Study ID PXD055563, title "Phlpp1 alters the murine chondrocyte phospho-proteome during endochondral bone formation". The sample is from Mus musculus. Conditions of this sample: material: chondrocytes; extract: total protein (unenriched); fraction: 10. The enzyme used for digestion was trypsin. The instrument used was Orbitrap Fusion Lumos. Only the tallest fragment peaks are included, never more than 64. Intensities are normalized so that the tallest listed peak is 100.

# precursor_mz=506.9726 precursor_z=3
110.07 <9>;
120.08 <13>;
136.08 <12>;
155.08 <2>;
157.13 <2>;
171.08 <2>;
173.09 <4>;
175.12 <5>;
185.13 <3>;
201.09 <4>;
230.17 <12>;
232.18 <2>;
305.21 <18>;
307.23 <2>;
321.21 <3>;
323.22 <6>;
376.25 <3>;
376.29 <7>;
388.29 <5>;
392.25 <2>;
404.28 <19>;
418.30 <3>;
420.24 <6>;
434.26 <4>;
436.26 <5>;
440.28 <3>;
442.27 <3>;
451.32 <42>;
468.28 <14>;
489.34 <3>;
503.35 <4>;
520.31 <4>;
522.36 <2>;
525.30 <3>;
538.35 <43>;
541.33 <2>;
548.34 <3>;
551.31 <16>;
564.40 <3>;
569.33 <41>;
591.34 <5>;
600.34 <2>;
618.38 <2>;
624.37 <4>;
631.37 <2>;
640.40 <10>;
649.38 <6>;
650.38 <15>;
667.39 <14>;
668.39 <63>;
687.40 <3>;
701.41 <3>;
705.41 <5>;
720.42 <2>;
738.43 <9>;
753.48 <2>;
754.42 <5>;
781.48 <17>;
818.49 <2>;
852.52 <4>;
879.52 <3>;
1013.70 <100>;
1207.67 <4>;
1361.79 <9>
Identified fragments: y1 = 451.32, y2 = 538.35, y3 = 667.39, y4 = 738.43, b1 = 468.28, b2 = 569.33, b3 = 668.39, b4 = 781.48, b5 = 852.52, y3-H2O = 649.38, y4-H2O = 720.42, b2-H2O = 551.31, b3-H2O = 650.38, a1 = 440.28, a2 = 541.33, a3 = 640.40, a4 = 753.48, int. LA-CO = 157.13, int. AE-CO = 173.09, int. LA = 185.13, int. AE = 201.09, Imm-Y = 136.08, intact tag = 305.21
Best candidate: [+304.2071]-YTVLAESK[+304.2071] - 99%
PTMs: a TMTpro tag on the N-terminus and a TMTpro tag on K8
Share of listed intensity explained: 55%
Cleavages seen: 7 of 7
Order taken from the database: none